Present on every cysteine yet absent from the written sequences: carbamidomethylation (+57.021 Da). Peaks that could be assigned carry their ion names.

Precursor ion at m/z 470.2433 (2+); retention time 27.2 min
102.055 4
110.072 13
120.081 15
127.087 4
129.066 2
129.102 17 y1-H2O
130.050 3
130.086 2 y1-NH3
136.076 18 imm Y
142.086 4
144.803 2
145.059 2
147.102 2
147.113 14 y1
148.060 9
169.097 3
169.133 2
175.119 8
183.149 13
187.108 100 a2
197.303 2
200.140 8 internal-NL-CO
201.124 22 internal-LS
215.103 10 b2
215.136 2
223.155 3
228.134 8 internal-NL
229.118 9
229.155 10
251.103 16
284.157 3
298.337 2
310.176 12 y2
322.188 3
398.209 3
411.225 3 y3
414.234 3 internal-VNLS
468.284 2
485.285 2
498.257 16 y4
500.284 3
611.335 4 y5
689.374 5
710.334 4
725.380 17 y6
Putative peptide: DVNLSTYK
Match confidence: confident
Alternative assignments: -
Modifications: none | Elemental formula: C41H66N10O15 | Explained intensity: 62% | Bond coverage: 6 of 7

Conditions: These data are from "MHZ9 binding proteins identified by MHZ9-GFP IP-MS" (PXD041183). The biological material was derived from Oryza sativa. The sample: material: etiolated seedlings; treatment: ethylene; dose: 10 μL/L; time: 8 h ethylene, 2-day-old seedlings; extract: GFP-Trap immunoprecipitation. The protease here was trypsin. Instrument of acquisition: Q Exactive.